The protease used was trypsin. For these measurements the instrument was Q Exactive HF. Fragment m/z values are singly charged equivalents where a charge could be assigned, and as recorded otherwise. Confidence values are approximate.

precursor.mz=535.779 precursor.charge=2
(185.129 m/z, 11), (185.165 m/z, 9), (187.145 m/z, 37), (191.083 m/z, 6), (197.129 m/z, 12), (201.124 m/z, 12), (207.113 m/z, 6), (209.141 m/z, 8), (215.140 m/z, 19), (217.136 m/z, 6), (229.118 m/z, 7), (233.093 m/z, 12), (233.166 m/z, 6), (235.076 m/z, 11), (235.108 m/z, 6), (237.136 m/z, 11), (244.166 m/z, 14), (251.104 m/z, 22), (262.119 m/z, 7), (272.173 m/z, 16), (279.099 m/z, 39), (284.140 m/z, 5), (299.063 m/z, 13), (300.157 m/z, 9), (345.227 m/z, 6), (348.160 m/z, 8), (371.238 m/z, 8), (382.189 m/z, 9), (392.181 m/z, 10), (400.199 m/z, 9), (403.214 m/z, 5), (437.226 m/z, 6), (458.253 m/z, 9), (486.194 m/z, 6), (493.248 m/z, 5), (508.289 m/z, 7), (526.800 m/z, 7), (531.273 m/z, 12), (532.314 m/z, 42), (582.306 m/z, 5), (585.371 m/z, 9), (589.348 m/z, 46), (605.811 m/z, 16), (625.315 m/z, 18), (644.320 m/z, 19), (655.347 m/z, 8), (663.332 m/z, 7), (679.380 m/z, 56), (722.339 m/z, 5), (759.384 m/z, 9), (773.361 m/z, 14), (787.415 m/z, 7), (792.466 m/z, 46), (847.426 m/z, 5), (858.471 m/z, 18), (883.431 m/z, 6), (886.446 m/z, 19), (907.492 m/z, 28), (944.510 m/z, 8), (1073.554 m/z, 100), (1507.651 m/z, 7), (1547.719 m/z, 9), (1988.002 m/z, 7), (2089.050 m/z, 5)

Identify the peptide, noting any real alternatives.
- YDLFGSQLK (99%)

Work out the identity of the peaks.
| m/z | ion |
|---|---|
| 251.104 | a2 |
| 279.099 | b2 |
| 392.181 | b3 |
| 532.314 | y5 |
| 679.380 | y6 |
| 792.466 | y7 |
| 907.492 | y8 |

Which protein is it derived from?
Cholesterol oxidase (choA, A0ABY3YSY7), residues 470 to 478.

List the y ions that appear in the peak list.
y5, y6, y7 and y8.